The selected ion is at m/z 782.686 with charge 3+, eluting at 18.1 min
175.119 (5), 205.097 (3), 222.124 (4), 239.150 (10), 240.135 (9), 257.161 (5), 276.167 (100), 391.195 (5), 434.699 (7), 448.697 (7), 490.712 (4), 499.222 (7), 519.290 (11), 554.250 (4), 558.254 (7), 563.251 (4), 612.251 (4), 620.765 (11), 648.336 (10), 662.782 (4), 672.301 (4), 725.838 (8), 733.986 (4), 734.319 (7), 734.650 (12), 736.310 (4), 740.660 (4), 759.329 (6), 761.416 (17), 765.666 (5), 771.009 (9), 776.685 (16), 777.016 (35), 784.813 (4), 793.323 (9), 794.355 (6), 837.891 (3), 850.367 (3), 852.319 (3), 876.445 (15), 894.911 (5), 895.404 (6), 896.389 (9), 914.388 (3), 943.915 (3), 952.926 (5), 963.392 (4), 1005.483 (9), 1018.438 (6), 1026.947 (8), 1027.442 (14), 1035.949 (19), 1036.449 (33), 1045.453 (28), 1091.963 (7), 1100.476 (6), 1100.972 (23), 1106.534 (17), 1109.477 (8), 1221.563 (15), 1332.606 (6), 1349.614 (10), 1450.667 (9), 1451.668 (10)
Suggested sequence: KQGEDNSHTQDTEDLEKDTR
Estimated confidence: very strong, 99%
Other contenders: none found
Modified residues: none
Chemical formula: C92H148N30O42
Explained intensity: 86%
Backbone bonds with an ion: 17 of 19
Species: Mus musculus
Neutral mass: 2345.036 Da
Residues whose order the peaks leave open: G3-D5
Marked peaks:
  276.167 y2
  777.016 precursor-NH3^3+
  1036.449 y18-H2O^2+
  1045.453 y18^2+
  1100.972 y19-NH3^2+
  1035.949 b18^2+
  1106.534 y9
  761.416 y6
  776.685 precursor-H2O^3+
  1221.563 y10
  876.445 y7
  1027.442 b18-NH3^2+
  620.765 b11^2+
  519.290 y4
  1349.614 y11
  648.336 y5
  239.150 b2-H2O
  1451.668 y12 M+1
  896.389 b8
  1450.667 y12
  240.135 b2-NH3
  1005.483 y8
  793.323 b14^2+
  1026.947 b18-H2O^2+
  725.838 y12^2+
  1109.477 y19^2+
  448.697 b8^2+
  558.254 b5
  499.222 b9^2+
  895.404 y15^2+ M+1
  1100.476 y19-H2O^2+
  759.329 b7
  1332.606 y11-NH3
  894.911 y15^2+
  391.195 y3
  175.119 y1
  257.161 b2
  554.250 b10-H2O^2+
  612.251 b11-NH3^2+
  563.251 b10^2+
  662.782 b12-NH3^2+
  672.301 b6
  490.712 b9-NH3^2+
  784.813 b14-NH3^2+
  914.388 b16^2+
  837.891 y14^2+
  943.915 y16-NH3^2+

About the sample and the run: Sample from Mus musculus. Conditions of this sample: strain: B16F10; material: cells; genotype: stable expression of TurboID-MFN2; extract: streptavidin pull-down of biotinylated proteins. Enzyme used for proteolysis: trypsin. Run on Q Exactive, fragmented with HCD.